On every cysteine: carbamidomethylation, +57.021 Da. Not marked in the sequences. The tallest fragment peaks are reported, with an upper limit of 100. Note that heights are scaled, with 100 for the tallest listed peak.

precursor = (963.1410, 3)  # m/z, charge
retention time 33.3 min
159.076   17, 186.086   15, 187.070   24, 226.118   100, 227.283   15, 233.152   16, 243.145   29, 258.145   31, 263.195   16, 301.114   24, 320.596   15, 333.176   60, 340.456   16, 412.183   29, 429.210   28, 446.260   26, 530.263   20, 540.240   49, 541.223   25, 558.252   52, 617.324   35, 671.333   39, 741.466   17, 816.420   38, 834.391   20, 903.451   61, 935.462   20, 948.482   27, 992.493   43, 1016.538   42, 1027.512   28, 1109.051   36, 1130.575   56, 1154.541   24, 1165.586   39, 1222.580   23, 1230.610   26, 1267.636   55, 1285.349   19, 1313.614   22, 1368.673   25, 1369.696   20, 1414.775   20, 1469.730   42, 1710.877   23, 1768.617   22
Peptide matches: {"DANKELYASNALQTTHNLSAQGNLGEK": "99%"}
Chemical formula: C121H195N37O45
Monoisotopic mass: 2886.4108 Da
Precursor mass error: -3.3 ppm
Cleavages seen: 18 of 26
Protein: SusC-like TonB-dependent receptor (Fjoh_4814, A5FAF5)
Position in protein: 325-351
Protein's organism: Flavobacterium johnsoniae
Observed mass: 2886.401 Da
Order taken from the database: D1-A2, A8-S9, N10-A11, L12-Q13, A20-Q21, G22-N23, G25-K27
Interpreted peaks:
159.076 → a2
186.086 → AN internal
187.070 → b2
243.145 → NK internal
258.145 → y2-H2O
301.114 → b3
333.176 → y3
412.183 → b4-NH3
429.210 → b4
446.260 → y4
540.240 → b5-H2O
541.223 → b5-NH3
558.252 → b5
617.324 → y6
671.333 → b6
816.420 → y8
834.391 → b7
903.451 → y9
948.482 → y18++
1016.538 → y10
1027.512 → y20++
1109.051 → y21++
1130.575 → y11
1165.586 → y22++
1267.636 → y12
1368.673 → y13
1469.730 → y14
1710.877 → y16

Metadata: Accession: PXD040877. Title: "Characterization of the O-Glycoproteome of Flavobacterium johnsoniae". Sample source (organism): Flavobacterium johnsoniae UW101. Sample details: strain: UW101; extract: SDS-PAGE gel bands, trypsin digest. Digestion of the proteins employed trypsin. These spectra were measured on Orbitrap Fusion Lumos.